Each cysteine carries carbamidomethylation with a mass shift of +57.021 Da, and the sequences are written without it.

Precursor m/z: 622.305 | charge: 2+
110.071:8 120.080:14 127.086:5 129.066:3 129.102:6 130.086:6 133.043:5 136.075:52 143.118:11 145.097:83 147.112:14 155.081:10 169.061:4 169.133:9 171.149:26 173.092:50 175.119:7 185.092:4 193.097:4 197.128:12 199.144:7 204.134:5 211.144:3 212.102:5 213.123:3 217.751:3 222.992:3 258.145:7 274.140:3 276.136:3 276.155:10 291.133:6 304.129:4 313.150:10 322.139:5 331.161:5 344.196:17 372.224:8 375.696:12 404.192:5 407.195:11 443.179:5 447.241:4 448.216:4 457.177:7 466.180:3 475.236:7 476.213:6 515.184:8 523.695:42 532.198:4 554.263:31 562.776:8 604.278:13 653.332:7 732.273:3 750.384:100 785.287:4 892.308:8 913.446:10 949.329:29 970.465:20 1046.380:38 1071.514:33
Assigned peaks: 147.11 y1 +K | 276.16 y2 +E | 407.20 y3 +M | 554.26 y4 +F | 653.33 y5 +V | 750.38 y6 +P | 375.70 y6^2 | 913.45 y7 +Y | 970.47 y8 +G | 1071.51 y9 +T | 173.09 b2 +TA | 274.14 b3 +T | 331.16 b4 +G | 129.10 y1-H2O | 130.09 y1-NH3 | 258.15 y2-H2O | 562.78 y10-H2O^2 | 155.08 b2-H2O | 313.15 b4-H2O | 476.21 b5-H2O | 145.10 a2 | 169.13 internal PV-CO | 197.13 internal PV | 304.13 internal TGY-H2O | 322.14 internal TGY | 344.20 internal PVF | 475.24 internal PVFM | 604.28 internal PVFME | 120.08 imm. F | 136.08 imm. Y
What it could be:
#1 TATGYPVFMEK: firm
Monoisotopic mass: 1242.5955 Da
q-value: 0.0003

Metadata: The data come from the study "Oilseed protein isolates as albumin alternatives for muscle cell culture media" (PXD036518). Enzyme used for proteolysis: trypsin. The instrument in this experiment was Orbitrap Exploris 480; ions were fragmented by HCD.